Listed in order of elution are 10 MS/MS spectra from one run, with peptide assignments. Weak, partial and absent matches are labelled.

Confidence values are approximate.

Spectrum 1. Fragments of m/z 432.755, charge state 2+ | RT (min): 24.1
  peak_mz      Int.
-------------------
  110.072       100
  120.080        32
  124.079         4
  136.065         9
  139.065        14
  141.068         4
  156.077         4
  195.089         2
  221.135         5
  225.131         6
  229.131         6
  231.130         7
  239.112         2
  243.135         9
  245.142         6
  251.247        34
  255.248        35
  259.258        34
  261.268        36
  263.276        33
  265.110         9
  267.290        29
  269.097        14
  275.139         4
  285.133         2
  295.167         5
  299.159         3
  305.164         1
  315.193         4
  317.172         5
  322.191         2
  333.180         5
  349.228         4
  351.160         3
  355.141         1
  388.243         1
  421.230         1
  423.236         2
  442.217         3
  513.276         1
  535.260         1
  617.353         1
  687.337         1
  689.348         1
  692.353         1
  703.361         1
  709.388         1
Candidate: not identified

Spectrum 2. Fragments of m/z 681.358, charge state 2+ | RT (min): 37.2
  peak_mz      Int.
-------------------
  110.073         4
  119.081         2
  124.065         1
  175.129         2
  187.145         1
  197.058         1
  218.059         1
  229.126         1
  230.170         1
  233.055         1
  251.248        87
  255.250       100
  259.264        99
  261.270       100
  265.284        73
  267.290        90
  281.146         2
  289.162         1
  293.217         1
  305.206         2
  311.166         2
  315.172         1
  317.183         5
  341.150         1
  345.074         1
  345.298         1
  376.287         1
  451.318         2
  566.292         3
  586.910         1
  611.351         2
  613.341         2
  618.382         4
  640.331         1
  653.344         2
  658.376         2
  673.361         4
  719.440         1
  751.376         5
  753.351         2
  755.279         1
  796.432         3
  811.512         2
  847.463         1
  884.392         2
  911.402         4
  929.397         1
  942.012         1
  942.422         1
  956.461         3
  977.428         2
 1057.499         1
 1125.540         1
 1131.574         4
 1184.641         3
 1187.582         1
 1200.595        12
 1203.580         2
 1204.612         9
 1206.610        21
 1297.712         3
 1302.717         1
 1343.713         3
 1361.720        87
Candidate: unknown

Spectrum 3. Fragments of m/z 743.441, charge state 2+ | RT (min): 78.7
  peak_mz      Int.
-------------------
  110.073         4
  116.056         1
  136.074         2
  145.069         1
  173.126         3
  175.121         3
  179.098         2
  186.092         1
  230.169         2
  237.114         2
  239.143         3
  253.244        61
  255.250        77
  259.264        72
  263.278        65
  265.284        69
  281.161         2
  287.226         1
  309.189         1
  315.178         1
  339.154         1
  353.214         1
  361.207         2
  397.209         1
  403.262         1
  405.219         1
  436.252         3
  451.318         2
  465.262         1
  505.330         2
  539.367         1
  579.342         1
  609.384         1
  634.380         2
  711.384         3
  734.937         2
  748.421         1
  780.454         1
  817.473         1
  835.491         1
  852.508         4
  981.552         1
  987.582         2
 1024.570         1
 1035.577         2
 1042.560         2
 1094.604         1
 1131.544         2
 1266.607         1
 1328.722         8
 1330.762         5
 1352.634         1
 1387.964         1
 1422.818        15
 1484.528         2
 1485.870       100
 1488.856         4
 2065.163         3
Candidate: (tmtpro)-SLENSTVK(tmtpro) (doubtful)
Peak assignments: 1485.870 (parent), 852.508 (y5), 451.318 (y1), 634.380 (b3), 505.330 (b2), 1035.577 (b7), 734.937 (parent-NH3^2), 835.491 (y5-NH3), 981.552 (y6), 748.421 (b4)

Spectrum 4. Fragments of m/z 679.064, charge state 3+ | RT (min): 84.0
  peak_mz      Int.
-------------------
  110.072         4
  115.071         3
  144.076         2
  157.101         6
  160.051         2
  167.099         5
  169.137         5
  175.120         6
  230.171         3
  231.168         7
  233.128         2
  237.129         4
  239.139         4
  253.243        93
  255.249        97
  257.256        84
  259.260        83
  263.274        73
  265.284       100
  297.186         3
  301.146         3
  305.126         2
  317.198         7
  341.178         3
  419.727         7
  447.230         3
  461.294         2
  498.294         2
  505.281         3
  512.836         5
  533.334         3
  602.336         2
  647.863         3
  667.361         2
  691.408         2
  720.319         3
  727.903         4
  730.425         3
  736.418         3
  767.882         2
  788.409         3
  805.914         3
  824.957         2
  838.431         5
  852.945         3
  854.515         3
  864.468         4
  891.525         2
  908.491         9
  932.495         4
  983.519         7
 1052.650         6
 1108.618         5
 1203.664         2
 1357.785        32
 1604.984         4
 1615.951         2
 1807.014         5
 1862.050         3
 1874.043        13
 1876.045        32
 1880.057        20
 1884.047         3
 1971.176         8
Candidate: unknown

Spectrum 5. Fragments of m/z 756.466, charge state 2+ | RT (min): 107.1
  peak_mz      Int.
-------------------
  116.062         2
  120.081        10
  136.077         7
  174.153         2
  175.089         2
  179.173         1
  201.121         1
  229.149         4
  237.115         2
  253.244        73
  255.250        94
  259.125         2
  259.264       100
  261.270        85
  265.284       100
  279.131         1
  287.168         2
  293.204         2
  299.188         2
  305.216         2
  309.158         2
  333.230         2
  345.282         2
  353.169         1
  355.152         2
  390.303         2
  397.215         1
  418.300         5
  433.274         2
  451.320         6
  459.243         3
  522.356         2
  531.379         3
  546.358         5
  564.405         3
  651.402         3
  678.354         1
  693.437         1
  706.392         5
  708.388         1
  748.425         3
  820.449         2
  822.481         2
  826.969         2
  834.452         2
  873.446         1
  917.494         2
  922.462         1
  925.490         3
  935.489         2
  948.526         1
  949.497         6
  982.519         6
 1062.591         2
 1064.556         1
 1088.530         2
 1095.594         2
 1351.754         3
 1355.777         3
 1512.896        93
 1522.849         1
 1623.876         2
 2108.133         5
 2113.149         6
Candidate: (tmtpro)-DSLQLSIK(tmtpro) (doubtful) or (tmtpro)-LDREEIK(tmtpro) with an M+1 precursor (doubtful)
The evidence is split between these peptides.
Peak assignments (best match): 451.320 (y1), 564.405 (y2), 748.425 (b4), 305.216 (intact tag), 948.526 (b6)

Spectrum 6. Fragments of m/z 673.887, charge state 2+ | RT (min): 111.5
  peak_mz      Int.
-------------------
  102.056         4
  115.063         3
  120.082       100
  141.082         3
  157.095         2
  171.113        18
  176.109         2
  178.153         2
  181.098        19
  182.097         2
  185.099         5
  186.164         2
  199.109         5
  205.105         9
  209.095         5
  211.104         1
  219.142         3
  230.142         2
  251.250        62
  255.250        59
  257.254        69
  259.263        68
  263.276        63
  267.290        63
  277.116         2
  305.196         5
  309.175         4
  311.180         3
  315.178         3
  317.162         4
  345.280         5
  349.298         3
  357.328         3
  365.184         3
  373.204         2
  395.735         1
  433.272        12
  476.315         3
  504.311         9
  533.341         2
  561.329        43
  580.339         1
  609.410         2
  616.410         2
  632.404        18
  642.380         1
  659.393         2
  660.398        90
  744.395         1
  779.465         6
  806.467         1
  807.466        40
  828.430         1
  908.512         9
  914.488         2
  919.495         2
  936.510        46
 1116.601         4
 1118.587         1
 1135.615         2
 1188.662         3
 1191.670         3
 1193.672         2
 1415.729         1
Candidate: no peptide assigned

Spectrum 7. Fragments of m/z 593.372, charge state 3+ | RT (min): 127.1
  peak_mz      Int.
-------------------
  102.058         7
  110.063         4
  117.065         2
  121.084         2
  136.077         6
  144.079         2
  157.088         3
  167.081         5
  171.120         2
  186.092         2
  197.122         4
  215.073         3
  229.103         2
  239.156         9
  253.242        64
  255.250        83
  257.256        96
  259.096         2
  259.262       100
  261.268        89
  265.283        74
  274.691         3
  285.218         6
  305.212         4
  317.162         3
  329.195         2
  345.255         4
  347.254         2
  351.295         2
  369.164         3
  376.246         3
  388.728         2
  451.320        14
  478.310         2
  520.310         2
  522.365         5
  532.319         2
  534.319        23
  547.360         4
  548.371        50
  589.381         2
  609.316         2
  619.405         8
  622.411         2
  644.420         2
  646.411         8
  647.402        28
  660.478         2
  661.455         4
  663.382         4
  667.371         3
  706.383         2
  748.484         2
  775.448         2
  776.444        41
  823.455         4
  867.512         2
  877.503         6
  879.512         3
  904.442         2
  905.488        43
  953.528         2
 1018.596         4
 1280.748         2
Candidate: no confident match

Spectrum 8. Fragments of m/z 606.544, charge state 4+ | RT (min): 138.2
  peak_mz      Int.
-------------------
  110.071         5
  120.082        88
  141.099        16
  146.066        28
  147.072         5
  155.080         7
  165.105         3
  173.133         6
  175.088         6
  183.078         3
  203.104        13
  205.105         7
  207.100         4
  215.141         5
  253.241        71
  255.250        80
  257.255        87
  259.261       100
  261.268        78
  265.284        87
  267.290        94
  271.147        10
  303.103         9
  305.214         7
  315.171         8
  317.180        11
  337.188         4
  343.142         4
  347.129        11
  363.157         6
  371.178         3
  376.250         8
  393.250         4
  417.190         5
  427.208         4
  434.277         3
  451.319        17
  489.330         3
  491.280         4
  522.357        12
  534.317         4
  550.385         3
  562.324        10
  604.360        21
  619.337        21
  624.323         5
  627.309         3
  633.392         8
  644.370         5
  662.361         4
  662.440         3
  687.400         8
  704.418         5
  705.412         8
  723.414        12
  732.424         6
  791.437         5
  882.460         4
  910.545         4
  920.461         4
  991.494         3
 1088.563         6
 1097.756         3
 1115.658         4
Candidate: not identified

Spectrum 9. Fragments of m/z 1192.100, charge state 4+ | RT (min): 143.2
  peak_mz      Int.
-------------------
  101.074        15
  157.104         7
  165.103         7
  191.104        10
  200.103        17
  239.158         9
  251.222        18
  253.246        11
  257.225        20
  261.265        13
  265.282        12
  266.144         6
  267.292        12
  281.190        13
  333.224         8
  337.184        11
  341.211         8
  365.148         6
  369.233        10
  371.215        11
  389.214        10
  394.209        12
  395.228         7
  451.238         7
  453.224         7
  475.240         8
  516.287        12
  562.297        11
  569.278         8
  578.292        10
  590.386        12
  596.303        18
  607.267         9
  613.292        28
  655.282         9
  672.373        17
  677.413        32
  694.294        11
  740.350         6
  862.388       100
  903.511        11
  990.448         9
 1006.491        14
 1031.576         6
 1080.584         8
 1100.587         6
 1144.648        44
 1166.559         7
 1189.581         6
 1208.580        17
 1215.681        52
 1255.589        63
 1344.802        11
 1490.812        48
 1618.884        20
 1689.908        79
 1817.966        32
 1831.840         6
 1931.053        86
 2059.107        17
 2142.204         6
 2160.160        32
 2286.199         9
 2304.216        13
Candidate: no confident match

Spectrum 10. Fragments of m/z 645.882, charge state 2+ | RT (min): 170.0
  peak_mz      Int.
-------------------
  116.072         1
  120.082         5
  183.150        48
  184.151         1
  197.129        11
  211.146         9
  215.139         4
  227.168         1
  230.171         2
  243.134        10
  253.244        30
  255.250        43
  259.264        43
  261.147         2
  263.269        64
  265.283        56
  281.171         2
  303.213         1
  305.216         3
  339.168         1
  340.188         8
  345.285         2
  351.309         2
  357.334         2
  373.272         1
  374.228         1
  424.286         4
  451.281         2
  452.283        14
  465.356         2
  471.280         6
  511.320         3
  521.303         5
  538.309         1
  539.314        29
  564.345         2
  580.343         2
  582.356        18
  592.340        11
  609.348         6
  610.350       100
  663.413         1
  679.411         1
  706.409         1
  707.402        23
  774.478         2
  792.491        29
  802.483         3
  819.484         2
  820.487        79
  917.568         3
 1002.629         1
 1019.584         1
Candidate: no confident match

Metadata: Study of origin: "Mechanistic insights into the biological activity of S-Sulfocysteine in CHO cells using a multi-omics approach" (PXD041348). The origin of the sample is Cricetulus griseus. Sample conditions: run type: fraction series; strain: CHO-K1 GS; material: cells; extract: tryptic peptides, high pH reversed-phase fraction; fraction: fraction 3. Proteins were cut into peptides with trypsin. For these measurements the instrument was timsTOF Pro.